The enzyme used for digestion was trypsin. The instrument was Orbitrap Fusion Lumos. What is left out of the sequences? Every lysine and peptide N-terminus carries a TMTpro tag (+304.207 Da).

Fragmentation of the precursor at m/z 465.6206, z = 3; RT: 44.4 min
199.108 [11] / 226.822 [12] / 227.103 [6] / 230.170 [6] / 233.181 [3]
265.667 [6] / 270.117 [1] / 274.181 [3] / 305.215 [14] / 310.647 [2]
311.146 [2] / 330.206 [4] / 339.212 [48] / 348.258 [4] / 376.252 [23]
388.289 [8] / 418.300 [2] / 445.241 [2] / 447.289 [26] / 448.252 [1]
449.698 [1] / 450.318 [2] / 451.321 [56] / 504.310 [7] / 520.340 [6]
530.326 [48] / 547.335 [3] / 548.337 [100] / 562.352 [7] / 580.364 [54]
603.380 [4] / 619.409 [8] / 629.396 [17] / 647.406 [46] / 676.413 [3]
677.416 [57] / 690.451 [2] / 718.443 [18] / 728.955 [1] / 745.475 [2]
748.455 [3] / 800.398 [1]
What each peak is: 199.108 = internal-PE-CO | 227.103 = internal-PE | 305.215 = whole tag | 330.206 = y3-H2O++ | 339.212 = y3++ | 348.258 = a1 | 376.252 = b1 | 447.289 = b2 | 451.321 = y1 | 520.340 = a3 | 530.326 = b3-H2O | 548.337 = b3 | 562.352 = y2-H2O | 580.364 = y2 | 619.409 = a4 | 629.396 = b4-H2O | 647.406 = b4 | 677.416 = y3 | 690.451 = a5 | 718.443 = b5 | 748.455 = y4
ID: AATVAPEK, probability 99%
Modifications: only the fixed ones | Formula: C50[13C]14H109N11[15N]4O18 | Calculated monoisotopic mass: 1393.8426 Da | Error: -1.9 ppm | Share of listed intensity explained: 88% | Cleavages seen: 7 of 7 | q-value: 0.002 | Measured neutral mass: 1393.840 Da | Residues the ladder does not order: none